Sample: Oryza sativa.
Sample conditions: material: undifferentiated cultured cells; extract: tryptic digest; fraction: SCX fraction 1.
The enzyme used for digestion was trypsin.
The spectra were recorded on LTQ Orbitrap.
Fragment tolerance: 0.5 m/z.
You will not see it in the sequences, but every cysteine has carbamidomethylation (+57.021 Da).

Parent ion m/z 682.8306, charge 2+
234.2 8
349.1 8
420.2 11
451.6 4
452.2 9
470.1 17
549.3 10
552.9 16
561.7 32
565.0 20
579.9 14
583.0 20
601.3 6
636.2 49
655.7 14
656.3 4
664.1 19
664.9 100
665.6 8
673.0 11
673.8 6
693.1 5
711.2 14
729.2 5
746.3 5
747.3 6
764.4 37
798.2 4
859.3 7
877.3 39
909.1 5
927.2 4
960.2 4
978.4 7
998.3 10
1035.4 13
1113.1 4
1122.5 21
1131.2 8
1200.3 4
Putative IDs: {"ELSGTLQSEADSK": "99%"}
Modified residues: none | Intensity explained: 59% | Observed mass: 1363.647 Da
Peak assignments: y_6 at 636.2; y_8 at 877.3; y_7 at 764.4; y_11^2+ at 561.7; y_11 at 1122.5; b_5-H2O at 470.1; y_11-H2O^2+ at 552.9; b_7-H2O at 711.2; y_10 at 1035.4; y_4 at 420.2; y_5 at 549.3; b_10-H2O at 998.3; y_3 at 349.1; y_2 at 234.2; b_11 at 1131.2; y_8-H2O at 859.3; y_9 at 978.4; y_7-NH3 at 747.3; b_6 at 601.3; b_7 at 729.2; y_7-H2O at 746.3; y_9-H2O at 960.2; b_8-H2O at 798.2; b_9-H2O at 927.2; b_12-H2O at 1200.3